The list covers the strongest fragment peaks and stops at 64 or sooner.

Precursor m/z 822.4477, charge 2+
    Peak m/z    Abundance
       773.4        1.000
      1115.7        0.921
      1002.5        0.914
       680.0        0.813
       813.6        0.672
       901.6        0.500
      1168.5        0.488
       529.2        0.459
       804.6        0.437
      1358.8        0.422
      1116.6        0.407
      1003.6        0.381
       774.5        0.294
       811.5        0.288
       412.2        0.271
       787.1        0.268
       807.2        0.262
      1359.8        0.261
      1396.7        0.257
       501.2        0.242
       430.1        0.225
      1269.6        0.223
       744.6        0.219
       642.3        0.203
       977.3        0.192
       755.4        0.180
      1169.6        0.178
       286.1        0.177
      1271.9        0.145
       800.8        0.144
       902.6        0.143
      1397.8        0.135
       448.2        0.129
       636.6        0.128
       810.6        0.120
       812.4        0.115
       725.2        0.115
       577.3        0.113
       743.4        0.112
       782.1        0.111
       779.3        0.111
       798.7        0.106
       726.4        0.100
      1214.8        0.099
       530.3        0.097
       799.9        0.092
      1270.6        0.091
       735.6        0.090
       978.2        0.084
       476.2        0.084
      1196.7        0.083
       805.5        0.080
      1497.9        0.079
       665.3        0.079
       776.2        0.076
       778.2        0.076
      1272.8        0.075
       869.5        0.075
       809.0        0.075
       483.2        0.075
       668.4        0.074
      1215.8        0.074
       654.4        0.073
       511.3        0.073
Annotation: 448.2 y4, 577.3 y5, 773.4 y7, 901.6 y8, 1002.5 y9, 1115.7 y10, 1214.8 y11, 636.6 y12^2, 1358.8 y13, 680.0 y13^2, 744.6 y14^2, 286.1 b2, 430.1 b4, 529.2 b5, 642.3 b6, 743.4 b7, 1196.7 b11, 1396.7 b13, 1497.9 b14, 755.4 y7-H2O, 735.6 y14-H2O^2, 412.2 b4-H2O, 511.3 b5-H2O, 501.2 a5, 813.6 precursor-H2O^2, 530.3 b5 iso1, 774.5 y7 iso1, 902.6 y8 iso1, 1003.6 y9 iso1, 1116.6 y10 iso1, 1215.8 y11 iso1, 1359.8 y13 iso1, 1397.8 b13 iso1
Assignment: (+57.02)-VESGVLTKPVEAETK, 75%
Precursor neutral mass: 1642.881 Da

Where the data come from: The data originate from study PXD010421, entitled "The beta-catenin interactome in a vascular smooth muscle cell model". Organism: Rattus norvegicus. The digestion used trypsin. Fragmentation: CID; instrument: LTQ Orbitrap Elite. MS2 resolution: low (0.5 m/z tolerance).